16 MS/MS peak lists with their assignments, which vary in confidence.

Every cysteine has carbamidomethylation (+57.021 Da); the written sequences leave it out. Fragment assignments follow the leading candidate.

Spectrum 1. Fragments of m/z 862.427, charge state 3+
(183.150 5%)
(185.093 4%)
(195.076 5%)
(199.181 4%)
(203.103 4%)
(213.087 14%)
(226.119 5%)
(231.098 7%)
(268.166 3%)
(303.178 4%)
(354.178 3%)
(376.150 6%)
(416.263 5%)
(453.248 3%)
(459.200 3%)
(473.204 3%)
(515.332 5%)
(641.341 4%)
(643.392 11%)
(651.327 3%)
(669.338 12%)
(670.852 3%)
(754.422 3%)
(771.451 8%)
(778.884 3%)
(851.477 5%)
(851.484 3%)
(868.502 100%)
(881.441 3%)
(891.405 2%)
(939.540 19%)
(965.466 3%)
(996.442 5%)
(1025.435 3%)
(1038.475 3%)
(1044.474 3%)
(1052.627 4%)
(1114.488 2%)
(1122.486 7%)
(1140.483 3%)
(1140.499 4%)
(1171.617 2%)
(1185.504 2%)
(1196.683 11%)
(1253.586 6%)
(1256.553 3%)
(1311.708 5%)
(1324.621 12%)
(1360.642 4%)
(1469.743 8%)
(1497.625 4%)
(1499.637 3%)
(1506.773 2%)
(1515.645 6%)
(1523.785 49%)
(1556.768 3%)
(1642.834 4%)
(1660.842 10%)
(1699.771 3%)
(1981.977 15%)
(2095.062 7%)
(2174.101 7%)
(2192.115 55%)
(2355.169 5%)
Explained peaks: a(2) at 203.103, b(2)-18 at 213.087, int. PQ at 226.119, b(2) at 231.098, int. PLG at 268.166, y(2) at 303.178, int. PQQ at 354.178, b(3)-18 at 376.150, y(3) at 416.263, int. PQQV at 453.248, int. GYTH at 459.200, b(4)-18 at 473.204, y(4) at 515.332, y(5) at 643.392, int. PLGYTH at 669.338, y(6)-17 at 754.422, y(6) at 771.451, y(7)-17 at 851.477, y(7) at 868.502, y(8) at 939.540, b(9)-18 at 1044.474, y(9) at 1052.627, y(11) at 1196.683, b(11)-18 at 1256.553, y(12) at 1311.708, b(14)-18 at 1515.645, y(14) at 1523.785, y(15)-18 at 1642.834, y(15) at 1660.842, b(16)-18 at 1699.771, y(18) at 1981.977, y(19) at 2095.062, y(20)-18 at 2174.101, y(20) at 2192.115, y(21) at 2355.169
Candidates:
  ETYPLGYTHPDDGSLAPQQVIQR, probability 99%

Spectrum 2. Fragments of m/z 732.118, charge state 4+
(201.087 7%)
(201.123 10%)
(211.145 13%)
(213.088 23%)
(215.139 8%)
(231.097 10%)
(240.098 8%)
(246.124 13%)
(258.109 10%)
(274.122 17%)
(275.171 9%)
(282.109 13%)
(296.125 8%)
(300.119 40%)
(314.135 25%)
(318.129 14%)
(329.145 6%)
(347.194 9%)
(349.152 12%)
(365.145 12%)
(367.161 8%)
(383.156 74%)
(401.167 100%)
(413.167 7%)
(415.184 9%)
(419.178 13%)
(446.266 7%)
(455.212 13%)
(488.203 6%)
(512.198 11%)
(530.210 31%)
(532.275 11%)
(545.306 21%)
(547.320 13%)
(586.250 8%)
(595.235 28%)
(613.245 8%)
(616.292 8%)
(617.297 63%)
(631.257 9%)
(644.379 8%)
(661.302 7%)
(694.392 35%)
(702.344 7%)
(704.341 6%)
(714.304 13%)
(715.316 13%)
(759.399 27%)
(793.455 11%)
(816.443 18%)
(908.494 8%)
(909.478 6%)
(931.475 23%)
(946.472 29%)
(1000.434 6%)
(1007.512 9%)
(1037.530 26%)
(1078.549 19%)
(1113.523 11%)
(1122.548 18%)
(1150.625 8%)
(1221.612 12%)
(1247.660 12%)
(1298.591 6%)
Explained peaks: y(5) at 545.306, y(6) at 644.379, b(6) at 661.302, y(7) at 759.399, y(15)-18^2 at 816.443, y(9) at 1007.512, y(10) at 1122.548, y(11) at 1221.612
Candidates:
  DAFQAQVDSLGSGTTLLVDTFDVAEAVR, probability 90%

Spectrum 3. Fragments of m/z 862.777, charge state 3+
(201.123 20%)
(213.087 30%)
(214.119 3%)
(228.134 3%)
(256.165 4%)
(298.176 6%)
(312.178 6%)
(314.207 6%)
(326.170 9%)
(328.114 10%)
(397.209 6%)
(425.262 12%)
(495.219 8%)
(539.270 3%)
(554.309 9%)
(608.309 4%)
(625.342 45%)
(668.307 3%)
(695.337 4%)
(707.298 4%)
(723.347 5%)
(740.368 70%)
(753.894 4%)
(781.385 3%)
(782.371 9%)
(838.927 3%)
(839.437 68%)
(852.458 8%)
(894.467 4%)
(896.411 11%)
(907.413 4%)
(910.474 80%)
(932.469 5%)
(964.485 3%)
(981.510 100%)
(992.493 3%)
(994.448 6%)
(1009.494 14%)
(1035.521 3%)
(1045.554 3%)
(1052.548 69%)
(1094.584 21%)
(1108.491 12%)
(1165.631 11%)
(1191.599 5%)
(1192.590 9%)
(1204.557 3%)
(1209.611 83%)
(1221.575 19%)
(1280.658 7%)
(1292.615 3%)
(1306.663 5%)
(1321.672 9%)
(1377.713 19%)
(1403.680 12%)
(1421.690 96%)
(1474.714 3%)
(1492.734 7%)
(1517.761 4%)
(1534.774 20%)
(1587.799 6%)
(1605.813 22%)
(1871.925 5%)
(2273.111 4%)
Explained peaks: b(2) at 201.123, int. DP at 213.087, int. AAA at 214.119, int. LN at 228.134, int. IAA at 256.165, y(2) at 312.178, b(3) at 314.207, int. LDP at 326.170, int. DPD at 328.114, int. PDIA at 397.209, y(3) at 425.262, int. HELD at 495.219, y(4) at 554.309, y(5)-17 at 608.309, y(5) at 625.342, y(6)-17 at 723.347, y(6) at 740.368, b(16)^2 at 838.927, y(7) at 839.437, b(8) at 852.458, y(8) at 910.474, y(10)-17 at 1035.521, y(10) at 1052.548, b(10) at 1094.584, y(11) at 1165.631, b(11)-18 at 1191.599, b(11)-17 at 1192.590, b(11) at 1209.611, y(12) at 1280.658, b(12) at 1306.663, y(13) at 1377.713, b(13)-18 at 1403.680, b(13) at 1421.690, y(14) at 1492.734, b(14)-17 at 1517.761, b(14) at 1534.774, b(15)-18 at 1587.799, b(15) at 1605.813, y(17) at 1871.925, y(21) at 2273.111
Candidates:
  SLLNSSLHELDPDIAAAVDAELHR, probability 99%

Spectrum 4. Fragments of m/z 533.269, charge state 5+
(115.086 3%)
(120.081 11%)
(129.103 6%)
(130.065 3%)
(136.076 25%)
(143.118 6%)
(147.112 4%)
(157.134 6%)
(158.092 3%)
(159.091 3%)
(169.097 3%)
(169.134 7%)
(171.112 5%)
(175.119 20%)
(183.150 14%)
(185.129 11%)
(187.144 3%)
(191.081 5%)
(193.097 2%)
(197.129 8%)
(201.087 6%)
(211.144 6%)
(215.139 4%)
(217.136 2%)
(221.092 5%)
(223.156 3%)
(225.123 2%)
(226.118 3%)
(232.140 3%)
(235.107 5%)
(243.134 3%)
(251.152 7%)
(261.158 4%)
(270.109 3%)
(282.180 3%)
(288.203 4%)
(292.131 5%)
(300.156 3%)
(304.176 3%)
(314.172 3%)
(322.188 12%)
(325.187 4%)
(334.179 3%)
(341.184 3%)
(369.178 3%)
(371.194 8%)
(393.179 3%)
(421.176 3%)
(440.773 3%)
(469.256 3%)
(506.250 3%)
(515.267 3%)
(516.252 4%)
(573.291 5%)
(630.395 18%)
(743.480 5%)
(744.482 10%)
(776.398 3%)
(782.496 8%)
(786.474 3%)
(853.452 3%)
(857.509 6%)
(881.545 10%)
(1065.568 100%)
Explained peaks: y(1)-17 at 158.092, y(1) at 175.119, int. ALE at 314.172, int. PVQ at 325.187, b(8)^2 at 371.194, b(10)^2 at 469.256, b(6) at 573.291, b(11) at 1065.568
Candidates:
  HAGHAVPAPVQAAMVAALEDDAHVER, probability 60%

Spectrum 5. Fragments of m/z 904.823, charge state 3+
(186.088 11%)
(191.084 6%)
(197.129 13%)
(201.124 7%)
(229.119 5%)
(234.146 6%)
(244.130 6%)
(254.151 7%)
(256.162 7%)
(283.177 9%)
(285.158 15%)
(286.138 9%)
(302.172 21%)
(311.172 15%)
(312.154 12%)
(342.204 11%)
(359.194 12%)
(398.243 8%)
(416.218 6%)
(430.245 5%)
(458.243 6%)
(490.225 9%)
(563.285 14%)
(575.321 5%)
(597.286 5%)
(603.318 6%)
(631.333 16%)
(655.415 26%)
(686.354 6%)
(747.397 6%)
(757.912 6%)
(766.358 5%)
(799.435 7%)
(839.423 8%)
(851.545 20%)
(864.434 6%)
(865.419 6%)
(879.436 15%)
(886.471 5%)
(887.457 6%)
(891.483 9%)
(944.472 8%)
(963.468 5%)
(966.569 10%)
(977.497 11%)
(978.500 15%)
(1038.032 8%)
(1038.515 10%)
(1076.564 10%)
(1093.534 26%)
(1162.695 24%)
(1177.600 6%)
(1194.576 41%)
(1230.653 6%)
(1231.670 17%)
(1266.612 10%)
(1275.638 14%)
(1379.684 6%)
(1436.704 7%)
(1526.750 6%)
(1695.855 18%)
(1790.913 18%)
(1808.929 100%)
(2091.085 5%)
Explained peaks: b(3) at 244.130, y(6) at 655.415, b(9) at 766.358, y(8) at 851.545, b(10) at 879.436, y(9) at 966.569, b(11) at 978.500, b(12) at 1093.534, y(11) at 1162.695, b(14)-18 at 1275.638
Candidates:
  ATAAAHADGIVDLSVGTPVDPVPALVQK, probability 90%

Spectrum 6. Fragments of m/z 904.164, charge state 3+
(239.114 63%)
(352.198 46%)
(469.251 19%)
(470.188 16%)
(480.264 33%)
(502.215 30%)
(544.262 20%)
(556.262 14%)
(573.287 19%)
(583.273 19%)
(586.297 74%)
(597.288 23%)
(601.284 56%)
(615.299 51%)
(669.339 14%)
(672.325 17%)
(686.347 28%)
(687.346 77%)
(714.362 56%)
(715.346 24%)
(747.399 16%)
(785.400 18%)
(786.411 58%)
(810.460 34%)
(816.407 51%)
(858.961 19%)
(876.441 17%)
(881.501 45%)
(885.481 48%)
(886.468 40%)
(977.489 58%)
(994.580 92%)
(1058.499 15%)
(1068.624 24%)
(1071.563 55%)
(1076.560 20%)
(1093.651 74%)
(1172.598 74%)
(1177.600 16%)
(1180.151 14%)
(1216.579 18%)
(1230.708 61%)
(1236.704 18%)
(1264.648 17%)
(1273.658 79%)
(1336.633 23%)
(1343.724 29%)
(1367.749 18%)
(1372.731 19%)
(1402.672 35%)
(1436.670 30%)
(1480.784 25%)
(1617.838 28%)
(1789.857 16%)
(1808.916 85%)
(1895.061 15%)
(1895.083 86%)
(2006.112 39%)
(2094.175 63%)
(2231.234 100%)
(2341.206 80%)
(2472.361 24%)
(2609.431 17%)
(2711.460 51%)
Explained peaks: b(2) at 239.114, b(3) at 352.198, y(7) at 810.460, b(7) at 816.407, b(15)^2 at 858.961, y(8) at 881.501, y(9) at 994.580, y(10) at 1093.651, y(21)^2 at 1180.151, y(11) at 1230.708, b(12) at 1343.724, b(13) at 1480.784, b(14) at 1617.838, y(17) at 1895.083, y(18)-17 at 2006.112, y(19) at 2094.175, y(20) at 2231.234, y(22) at 2472.361, y(23) at 2609.431
Candidates:
  THLQHAQPVLFAHHVLAHVQALSR, probability 99%

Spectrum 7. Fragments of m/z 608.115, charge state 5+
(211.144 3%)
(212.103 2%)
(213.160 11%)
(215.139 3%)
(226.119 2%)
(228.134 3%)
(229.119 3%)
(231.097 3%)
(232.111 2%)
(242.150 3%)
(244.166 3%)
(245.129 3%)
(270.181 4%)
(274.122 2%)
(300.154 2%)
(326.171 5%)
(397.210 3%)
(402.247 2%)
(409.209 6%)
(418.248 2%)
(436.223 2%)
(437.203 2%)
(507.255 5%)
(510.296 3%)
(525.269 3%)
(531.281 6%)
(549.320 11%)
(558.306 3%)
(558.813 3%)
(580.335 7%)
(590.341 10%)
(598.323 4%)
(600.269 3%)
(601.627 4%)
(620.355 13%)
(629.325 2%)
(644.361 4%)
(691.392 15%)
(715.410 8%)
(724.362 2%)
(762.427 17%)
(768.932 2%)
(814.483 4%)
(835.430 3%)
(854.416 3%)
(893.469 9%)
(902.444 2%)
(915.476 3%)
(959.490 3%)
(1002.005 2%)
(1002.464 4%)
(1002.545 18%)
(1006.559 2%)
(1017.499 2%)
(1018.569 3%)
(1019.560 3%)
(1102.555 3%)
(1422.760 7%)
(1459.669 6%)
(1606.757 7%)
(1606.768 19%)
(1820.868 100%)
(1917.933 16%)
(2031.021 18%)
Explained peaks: int. PI at 211.144, b(2) at 215.139, int. VQ at 228.134, int. ET at 231.097, int. MAA at 274.122, int. DPI at 326.171, y(3) at 402.247, y(4) at 549.320, y(5) at 620.355, y(6) at 691.392, y(7) at 762.427, y(8) at 893.469, y(9) at 1006.559, b(16) at 1606.768, b(18) at 1820.868, b(19) at 1917.933, b(20) at 2031.021
Candidates:
  ITFHGTGGHGSRPETAVDPILMAAAFVQR, probability 90%

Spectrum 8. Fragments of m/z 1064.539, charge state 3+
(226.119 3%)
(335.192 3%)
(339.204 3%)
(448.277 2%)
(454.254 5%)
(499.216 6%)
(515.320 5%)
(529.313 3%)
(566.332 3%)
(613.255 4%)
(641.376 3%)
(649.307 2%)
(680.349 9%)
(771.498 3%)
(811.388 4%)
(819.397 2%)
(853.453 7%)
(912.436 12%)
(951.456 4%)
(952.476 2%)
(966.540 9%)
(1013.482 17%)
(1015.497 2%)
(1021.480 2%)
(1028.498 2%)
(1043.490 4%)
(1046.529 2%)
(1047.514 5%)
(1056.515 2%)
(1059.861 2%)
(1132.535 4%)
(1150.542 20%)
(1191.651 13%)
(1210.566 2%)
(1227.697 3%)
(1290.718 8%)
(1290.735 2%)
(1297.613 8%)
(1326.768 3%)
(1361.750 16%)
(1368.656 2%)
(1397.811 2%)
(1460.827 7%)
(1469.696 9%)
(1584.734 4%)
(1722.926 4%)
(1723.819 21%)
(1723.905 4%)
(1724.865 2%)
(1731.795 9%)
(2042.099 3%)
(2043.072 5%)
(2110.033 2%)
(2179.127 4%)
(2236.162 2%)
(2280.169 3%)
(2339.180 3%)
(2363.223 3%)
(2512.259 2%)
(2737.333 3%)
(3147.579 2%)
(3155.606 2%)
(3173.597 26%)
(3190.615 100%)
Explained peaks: int. PQ at 226.119, int. LPQ at 339.204, y(4) at 454.254, b(6) at 641.376, y(11)^2 at 649.307, y(6) at 680.349, y(7) at 811.388, b(8) at 853.453, y(8) at 912.436, y(17)^2 at 951.456, b(9) at 966.540, y(9) at 1013.482, y(19)-17^2 at 1056.515, y(10)-18 at 1132.535, y(10) at 1150.542, b(11) at 1191.651, b(12) at 1290.718, y(11) at 1297.613, b(13) at 1361.750, y(12) at 1368.656, b(14) at 1460.827, y(13) at 1469.696, y(14) at 1584.734, b(16) at 1722.926, y(15) at 1731.795, b(19) at 2042.099, b(20) at 2179.127, b(21) at 2280.169, y(21) at 2339.180, b(22)-18 at 2363.223, b(23) at 2512.259
Candidates:
  TAQALRPDLPQVAVFDTAFHTTMPEHAAR, probability 99%

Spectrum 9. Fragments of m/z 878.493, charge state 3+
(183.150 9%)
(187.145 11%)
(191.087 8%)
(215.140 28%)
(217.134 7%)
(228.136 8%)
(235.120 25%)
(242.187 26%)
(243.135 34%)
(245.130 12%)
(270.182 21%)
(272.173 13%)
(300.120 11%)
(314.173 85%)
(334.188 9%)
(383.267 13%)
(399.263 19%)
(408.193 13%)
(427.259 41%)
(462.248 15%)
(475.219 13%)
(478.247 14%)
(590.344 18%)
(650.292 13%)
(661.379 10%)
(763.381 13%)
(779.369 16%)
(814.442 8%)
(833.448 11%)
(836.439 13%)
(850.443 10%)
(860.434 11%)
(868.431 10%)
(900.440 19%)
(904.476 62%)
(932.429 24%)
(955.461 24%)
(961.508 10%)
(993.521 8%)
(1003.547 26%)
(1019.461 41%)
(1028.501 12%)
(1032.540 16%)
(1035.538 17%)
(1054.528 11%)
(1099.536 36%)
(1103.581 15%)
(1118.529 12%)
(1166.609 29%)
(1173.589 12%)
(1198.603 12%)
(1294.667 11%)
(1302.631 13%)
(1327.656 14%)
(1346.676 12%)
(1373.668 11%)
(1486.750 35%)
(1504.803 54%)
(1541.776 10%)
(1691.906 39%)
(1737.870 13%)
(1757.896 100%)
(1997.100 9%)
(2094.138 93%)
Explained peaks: a(2) at 215.140, b(2) at 243.135, b(3) at 314.173, int. PHV at 334.188, a(4) at 399.263, b(4) at 427.259, int. PHVQ at 462.248, int. PHVQK at 590.344, y(9) at 904.476, y(10) at 1003.547, y(11) at 1166.609, y(12) at 1294.667, y(14) at 1504.803, y(18) at 1997.100, y(19) at 2094.138
Candidates:
  LEALLPHVQKPIQYVGGELNSTVK, probability 90%

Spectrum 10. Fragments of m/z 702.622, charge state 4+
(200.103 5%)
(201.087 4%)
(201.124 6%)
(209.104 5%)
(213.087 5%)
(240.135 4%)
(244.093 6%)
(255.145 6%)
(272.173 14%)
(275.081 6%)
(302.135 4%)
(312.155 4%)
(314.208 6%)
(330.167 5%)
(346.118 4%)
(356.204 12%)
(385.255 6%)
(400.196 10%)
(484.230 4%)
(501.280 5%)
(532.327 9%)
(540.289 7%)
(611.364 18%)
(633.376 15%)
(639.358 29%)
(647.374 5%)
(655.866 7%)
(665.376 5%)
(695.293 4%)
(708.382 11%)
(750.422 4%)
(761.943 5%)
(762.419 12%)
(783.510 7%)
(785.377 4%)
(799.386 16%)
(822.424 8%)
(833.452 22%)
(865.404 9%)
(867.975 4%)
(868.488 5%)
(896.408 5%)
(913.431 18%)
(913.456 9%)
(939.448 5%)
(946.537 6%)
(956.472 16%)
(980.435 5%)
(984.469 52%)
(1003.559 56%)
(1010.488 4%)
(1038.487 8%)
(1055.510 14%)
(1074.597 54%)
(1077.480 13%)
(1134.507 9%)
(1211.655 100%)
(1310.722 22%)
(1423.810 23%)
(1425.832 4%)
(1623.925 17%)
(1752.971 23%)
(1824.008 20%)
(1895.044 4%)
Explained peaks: b(2) at 200.103, int. AE at 201.087, int. TV at 201.124, int. HA at 209.104, y(2)-17 at 255.145, y(2) at 272.173, int. CN at 275.081, int. AET at 302.135, int. ETV-18 at 312.155, int. TVL at 314.208, int. ETV at 330.167, int. CNA at 346.118, b(3) at 356.204, y(3) at 385.255, b(7)^2 at 400.196, b(9)-17^2 at 484.230, y(4) at 532.327, b(5) at 540.289, a(6) at 611.364, y(5) at 633.376, b(6) at 639.358, y(12)^2 at 655.866, y(14)^2 at 761.943, y(6) at 762.419, b(7) at 799.386, y(7) at 833.452, y(16)-18^2 at 867.975, b(8)-17 at 896.408, b(8) at 913.431, y(8) at 946.537, a(9) at 956.472, b(9) at 984.469, y(9) at 1003.559, b(10)-17 at 1038.487, b(10) at 1055.510, y(10) at 1074.597, y(11) at 1211.655, y(12) at 1310.722, y(13) at 1423.810, y(15) at 1623.925, y(16) at 1752.971, y(17) at 1824.008, y(18) at 1895.044
Candidates:
  AQRPSVCNAAETVLVHAGIAETFLPR, probability 99%

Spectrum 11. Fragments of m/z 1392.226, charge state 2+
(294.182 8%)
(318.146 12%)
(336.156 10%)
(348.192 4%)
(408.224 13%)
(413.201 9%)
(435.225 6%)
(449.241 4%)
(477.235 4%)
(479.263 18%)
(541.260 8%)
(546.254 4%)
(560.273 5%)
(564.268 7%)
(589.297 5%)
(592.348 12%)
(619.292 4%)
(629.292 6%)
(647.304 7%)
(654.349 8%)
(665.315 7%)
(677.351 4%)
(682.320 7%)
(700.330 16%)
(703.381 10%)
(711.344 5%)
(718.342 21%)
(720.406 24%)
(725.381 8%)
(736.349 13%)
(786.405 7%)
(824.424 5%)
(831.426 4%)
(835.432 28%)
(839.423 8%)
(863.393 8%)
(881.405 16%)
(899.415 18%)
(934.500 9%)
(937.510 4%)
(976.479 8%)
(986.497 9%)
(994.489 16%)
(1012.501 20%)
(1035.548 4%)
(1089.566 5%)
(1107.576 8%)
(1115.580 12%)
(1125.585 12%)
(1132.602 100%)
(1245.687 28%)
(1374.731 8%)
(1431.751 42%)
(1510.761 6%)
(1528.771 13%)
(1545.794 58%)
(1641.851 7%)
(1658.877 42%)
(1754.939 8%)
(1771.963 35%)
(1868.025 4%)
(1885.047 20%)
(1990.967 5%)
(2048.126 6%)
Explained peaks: y(2) at 294.182, b(3)-18 at 318.146, b(3) at 336.156, int. TFV at 348.192, y(3) at 408.224, int. PTVD at 413.201, b(4) at 435.225, int. TAYL at 449.241, int. TFVE at 477.235, y(4) at 479.263, int. PTVDQ at 541.260, b(5)-18 at 546.254, b(5) at 564.268, y(5) at 592.348, b(6)-18 at 647.304, int. PTVDQL at 654.349, b(6) at 665.315, y(6)-17 at 703.381, b(7)-18 at 718.342, y(6) at 720.406, b(7) at 736.349, y(7) at 835.432, b(8)-18 at 881.405, b(8) at 899.415, y(8) at 934.500, b(9)-18 at 994.489, b(9) at 1012.501, y(9) at 1035.548, b(10)-18 at 1107.576, y(10)-17 at 1115.580, b(10) at 1125.585, y(10) at 1132.602, y(11) at 1245.687, y(12) at 1374.731, y(13) at 1431.751, y(14)-17 at 1528.771, y(14) at 1545.794, y(15)-17 at 1641.851, y(15) at 1658.877, y(16)-17 at 1754.939, y(16) at 1771.963, y(17)-17 at 1868.025, y(17) at 1885.047, y(18) at 2048.126
Candidates:
  STFVETAYLLINGELPTVDQLANFK, probability 99%

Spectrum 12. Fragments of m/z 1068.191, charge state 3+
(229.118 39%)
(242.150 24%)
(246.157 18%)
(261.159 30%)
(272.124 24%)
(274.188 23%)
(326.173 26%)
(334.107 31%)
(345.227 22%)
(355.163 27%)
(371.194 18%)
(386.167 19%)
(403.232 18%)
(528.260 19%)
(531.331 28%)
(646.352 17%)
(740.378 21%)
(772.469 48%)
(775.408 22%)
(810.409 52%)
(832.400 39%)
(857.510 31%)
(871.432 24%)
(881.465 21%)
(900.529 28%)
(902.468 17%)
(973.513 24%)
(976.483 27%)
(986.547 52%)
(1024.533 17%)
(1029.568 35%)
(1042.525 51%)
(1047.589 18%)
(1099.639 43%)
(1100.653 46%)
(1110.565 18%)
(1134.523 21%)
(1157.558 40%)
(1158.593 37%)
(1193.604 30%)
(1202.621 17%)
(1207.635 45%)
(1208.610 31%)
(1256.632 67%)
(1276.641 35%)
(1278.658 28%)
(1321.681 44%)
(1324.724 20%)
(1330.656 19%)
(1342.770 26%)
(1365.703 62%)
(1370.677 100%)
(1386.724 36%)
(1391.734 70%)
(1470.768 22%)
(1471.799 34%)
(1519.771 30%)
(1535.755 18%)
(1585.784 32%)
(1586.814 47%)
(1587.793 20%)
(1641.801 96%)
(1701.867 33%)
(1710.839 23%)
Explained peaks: y(2) at 246.157, y(3) at 345.227, b(4) at 371.194, y(19)^2 at 1024.533, b(21)^2 at 1134.523, y(16)-18 at 1586.814, y(16)-17 at 1587.793
Candidates:
  ALADGSAMDHWRRMIQAQGGDPDAPLPVAR, probability 60%

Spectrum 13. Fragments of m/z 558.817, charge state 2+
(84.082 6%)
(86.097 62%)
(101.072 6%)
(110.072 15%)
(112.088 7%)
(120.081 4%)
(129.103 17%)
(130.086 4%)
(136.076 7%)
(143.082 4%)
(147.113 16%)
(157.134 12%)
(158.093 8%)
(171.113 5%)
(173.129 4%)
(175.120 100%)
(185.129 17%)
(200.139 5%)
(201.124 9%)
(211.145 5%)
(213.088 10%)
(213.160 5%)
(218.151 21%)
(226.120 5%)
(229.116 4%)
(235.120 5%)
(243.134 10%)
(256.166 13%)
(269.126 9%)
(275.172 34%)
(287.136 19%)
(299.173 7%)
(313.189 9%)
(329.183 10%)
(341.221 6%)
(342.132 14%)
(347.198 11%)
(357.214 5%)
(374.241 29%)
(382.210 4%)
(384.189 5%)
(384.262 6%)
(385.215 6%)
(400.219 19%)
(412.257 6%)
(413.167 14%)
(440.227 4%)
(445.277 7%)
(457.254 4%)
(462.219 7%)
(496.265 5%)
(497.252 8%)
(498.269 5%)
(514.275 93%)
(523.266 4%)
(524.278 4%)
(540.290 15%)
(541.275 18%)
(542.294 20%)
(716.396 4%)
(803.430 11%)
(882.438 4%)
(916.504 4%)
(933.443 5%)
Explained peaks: immonium L/I at 86.097, immonium R-17 at 112.088, y(1)-17 at 158.093, a(2) at 173.129, y(1) at 175.120, b(2) at 201.124, y(2)-17 at 287.136, y(5)-18^2 at 299.173, y(3)-17 at 384.189, y(6) at 716.396, y(7) at 803.430
Candidates:
  LSISTLTPER, probability 80%

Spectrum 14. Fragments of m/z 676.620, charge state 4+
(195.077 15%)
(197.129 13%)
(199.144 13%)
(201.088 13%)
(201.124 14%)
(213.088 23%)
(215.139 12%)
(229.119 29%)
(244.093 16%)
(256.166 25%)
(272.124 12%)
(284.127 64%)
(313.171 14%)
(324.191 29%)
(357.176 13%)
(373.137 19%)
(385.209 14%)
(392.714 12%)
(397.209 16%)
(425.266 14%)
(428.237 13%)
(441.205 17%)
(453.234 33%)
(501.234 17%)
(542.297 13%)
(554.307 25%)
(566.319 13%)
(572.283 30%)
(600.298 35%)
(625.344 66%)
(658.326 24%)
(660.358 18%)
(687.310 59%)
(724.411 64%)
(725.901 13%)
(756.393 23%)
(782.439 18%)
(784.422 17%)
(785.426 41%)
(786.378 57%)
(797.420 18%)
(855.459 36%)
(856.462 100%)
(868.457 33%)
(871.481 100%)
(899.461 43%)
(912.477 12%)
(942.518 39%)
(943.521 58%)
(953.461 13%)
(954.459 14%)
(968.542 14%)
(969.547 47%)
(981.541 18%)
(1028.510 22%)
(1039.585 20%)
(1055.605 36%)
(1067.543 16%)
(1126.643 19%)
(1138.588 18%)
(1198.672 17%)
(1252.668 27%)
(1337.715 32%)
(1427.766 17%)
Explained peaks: b(2) at 199.144, b(6) at 542.297, y(6) at 660.358, y(13)^2 at 725.901, b(8) at 756.393, y(14)^2 at 782.439, y(7) at 797.420, y(8) at 868.457, y(9) at 981.541, y(12) at 1337.715
Candidates:
  VVASANVDLGDVLIDQLIAHGVEEVK, probability 90%

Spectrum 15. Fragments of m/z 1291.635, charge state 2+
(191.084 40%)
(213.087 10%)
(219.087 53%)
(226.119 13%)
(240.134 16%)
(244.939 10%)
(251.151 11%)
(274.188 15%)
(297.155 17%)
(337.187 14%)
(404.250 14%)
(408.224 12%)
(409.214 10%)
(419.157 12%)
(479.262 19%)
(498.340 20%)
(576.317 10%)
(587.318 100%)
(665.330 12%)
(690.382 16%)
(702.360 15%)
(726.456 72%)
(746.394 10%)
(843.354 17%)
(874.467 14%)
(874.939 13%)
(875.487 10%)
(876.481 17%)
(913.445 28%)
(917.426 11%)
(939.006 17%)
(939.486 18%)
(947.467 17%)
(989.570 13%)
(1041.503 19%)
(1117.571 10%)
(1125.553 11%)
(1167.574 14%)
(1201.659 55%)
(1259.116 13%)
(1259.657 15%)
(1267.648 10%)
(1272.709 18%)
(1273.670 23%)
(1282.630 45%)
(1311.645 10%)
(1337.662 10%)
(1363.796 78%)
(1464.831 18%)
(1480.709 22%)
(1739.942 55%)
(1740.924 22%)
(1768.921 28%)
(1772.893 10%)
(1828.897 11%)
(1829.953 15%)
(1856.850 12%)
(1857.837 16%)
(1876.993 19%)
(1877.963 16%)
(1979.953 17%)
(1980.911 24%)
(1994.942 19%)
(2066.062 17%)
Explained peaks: y(2) at 274.188, b(4) at 419.157, y(6) at 726.456, b(8) at 843.354, y(17)^2 at 939.006, prec-18^2 at 1282.630, y(12) at 1363.796, y(13) at 1464.831, y(16) at 1739.942, b(18) at 1856.850, y(17) at 1876.993
Candidates:
  ESAMVGMHGSMTPAEQLVPLLEVR, probability 90%

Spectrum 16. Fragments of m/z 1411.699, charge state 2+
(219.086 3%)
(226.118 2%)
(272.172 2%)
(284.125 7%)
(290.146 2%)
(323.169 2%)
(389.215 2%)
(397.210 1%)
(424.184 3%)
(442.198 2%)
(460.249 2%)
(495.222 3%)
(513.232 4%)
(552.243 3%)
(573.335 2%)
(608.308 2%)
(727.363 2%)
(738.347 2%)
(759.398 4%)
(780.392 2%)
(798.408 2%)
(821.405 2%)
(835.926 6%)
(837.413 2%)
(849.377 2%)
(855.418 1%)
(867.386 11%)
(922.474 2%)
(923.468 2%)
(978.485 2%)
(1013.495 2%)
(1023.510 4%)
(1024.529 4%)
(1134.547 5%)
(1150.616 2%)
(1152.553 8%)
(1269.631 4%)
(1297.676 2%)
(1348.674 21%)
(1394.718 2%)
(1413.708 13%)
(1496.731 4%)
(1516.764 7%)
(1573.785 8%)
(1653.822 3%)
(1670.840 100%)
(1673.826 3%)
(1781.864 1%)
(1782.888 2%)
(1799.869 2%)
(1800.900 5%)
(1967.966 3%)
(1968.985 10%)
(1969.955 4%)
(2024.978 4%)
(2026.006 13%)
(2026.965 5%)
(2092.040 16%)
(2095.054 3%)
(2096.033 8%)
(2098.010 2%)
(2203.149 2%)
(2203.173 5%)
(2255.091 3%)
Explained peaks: int. AGP at 226.118, int. PAD at 284.125, y(2) at 290.146, int. PGPA at 323.169, y(3) at 389.215, int. LPAD at 397.210, y(4) at 460.249, int. PADGTA at 513.232, y(5) at 573.335, b(7)-18 at 608.308, b(8) at 727.363, y(7) at 759.398, b(9)-18 at 780.392, b(9) at 798.408, y(16)^2 at 835.926, b(10)-18 at 837.413, b(10) at 855.418, y(8) at 922.474, b(12) at 1023.510, b(13)-18 at 1134.547, b(13) at 1152.553, y(12) at 1348.674, y(14) at 1516.764, y(15) at 1573.785, y(16)-17 at 1653.822, b(19) at 1670.840, b(20)-18 at 1781.864, b(20) at 1799.869, y(19) at 1967.966, y(20) at 2024.978, y(21) at 2096.033
Candidates:
  TALPADGTAGPAEPGPAPVETYGELAVDR, probability 99%

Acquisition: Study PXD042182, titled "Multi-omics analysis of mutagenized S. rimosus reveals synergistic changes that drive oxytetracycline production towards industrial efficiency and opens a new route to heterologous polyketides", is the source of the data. The analysed material came from Streptomyces rimosus subsp. rimosus. The peptides result from digestion with trypsin. Mass spectrometer: Q Exactive HF. Peaks come from MaxQuant's processed lists, in which most multiply charged fragments are given as 1+.